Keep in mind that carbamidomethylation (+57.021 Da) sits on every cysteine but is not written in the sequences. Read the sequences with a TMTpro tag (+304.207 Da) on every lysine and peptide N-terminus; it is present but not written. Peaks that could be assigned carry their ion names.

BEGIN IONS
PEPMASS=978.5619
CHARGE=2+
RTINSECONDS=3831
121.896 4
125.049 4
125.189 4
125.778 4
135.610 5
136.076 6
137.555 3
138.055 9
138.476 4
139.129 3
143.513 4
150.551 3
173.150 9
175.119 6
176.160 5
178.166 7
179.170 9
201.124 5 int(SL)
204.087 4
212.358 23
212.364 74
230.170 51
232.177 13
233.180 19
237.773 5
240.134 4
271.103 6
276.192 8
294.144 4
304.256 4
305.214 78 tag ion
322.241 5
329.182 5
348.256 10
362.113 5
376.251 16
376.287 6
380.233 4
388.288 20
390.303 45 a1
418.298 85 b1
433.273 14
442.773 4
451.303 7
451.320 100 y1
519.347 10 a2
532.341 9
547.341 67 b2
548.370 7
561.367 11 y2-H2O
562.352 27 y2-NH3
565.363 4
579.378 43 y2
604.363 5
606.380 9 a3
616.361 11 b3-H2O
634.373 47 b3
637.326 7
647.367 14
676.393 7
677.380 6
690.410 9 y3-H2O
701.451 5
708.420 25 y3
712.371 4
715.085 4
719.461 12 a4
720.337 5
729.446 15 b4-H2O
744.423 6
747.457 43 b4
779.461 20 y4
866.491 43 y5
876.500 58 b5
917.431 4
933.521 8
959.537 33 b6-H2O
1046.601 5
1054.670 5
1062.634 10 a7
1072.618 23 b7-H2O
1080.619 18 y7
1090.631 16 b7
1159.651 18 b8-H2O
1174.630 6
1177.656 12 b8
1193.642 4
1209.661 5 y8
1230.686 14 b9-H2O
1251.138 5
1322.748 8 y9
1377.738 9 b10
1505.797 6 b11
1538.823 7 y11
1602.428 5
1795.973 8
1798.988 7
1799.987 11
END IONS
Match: LESLETLSAEQK 99%
Mods: only the fixed ones; Elemental formula: C73[13C]14H148N16[15N]4O29; Calculated mass: 1955.1072 Da; Precursor error: +1.0 ppm; Backbone bonds with an ion: 10 of 11; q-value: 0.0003; Protein match: WD repeat-containing protein 35 (Wdr35, A6N6J5); Location: 1080-1091; Organism: Rattus norvegicus; Observed mass: 1955.109 Da; Residues the ladder does not order: T6-L7

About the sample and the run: organism=Rattus norvegicus. Proteins were cut into peptides with trypsin. Instrument used: Orbitrap Fusion. Fragmentation used: HCD.